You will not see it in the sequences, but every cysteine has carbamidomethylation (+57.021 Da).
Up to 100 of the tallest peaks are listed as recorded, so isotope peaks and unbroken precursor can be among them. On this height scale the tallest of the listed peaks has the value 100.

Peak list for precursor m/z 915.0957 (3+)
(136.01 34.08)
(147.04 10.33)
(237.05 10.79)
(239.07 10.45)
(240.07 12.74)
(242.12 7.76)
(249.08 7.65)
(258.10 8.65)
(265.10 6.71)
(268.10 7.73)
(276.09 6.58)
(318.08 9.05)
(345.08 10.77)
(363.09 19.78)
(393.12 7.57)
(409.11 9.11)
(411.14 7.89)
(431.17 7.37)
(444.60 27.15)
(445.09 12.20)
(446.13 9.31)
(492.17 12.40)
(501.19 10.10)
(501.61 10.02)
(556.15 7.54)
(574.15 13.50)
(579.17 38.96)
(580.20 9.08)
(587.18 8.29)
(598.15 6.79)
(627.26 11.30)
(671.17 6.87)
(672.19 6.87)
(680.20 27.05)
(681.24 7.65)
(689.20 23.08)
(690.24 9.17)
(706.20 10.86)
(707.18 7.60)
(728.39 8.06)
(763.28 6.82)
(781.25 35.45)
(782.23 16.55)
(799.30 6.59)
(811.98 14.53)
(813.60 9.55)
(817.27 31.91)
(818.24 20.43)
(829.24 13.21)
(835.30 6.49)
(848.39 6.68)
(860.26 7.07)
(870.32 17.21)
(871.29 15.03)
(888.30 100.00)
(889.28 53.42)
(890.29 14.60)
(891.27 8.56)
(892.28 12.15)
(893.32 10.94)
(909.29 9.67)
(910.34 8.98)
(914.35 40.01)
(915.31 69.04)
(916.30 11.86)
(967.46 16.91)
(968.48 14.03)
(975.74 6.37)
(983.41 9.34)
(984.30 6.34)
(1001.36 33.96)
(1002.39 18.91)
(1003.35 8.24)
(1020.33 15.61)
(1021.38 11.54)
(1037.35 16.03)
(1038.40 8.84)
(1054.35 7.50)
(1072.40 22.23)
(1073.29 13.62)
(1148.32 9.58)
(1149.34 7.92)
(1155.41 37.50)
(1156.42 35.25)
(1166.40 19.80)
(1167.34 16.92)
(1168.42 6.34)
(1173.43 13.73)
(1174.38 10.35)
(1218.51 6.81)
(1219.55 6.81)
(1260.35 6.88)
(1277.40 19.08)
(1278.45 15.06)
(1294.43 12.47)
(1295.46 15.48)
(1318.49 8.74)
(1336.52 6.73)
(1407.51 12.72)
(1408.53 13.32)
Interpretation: HTATYDQAIATYLQEQQTTSESEK, 99%
Mods: none | Theoretical neutral mass: 2742.2620 Da | Intensity explained: 62% | Backbone bonds with an ion: 21 of 23 | Species: Trichodesmium erythraeum
Peak assignments: 136.01 [imm(Y)] | 147.04 [y1] | 239.07 [b2] | 276.09 [y2] | 345.08 [y3-H2O or b6++] | 363.09 [y3] | 393.12 [b4-H2O] | 409.11 [b7++] | 411.14 [b4] | 444.60 [b8++] | 492.17 [y4] | 501.19 [b9++] | 556.15 [b5-H2O] | 574.15 [b5] | 579.17 [y5] | 580.20 [y5 isotope] | 587.18 [b11++] | 671.17 [b6-H2O] | 680.20 [y6] | 681.24 [y6 isotope] | 689.20 [b6] | 690.24 [b6 isotope] | 763.28 [y7-H2O] | 781.25 [y7] | 782.23 [y7 isotope] | 799.30 [b7-H2O] | 817.27 [b7] | 818.24 [b7 isotope] | 860.26 [a8] | 870.32 [b8-H2O] | 888.30 [b8] | 889.28 [b8 isotope] | 892.28 [y8-NH3] | 909.29 [y8] | 983.41 [b9-H2O] | 1001.36 [b9] | 1002.39 [b9 isotope] | 1020.33 [y9-NH3] | 1021.38 [y9-NH3 isotope] | 1037.35 [y9] | 1038.40 [y9 isotope] | 1054.35 [b10-H2O] | 1072.40 [b10] | 1073.29 [b10 isotope] | 1155.41 [b11-H2O] | 1166.40 [y10] | 1167.34 [y10 isotope] | 1173.43 [b11] | 1174.38 [b11 isotope] | 1294.43 [y11] | 1318.49 [b12-H2O] | 1336.52 [b12] | 1407.51 [y12] | 1408.53 [y12 isotope]

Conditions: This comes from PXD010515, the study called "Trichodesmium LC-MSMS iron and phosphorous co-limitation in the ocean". Source species: Trichodesmium erythraeum IMS101. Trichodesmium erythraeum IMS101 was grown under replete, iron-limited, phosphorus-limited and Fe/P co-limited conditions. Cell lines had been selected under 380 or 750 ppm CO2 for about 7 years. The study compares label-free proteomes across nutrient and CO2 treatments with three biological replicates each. Sample conditions: strain: IMS101. The peptides result from digestion with trypsin. What were the spectra measured on? Orbitrap Fusion. Fragment m/z values are accurate only to about 0.5.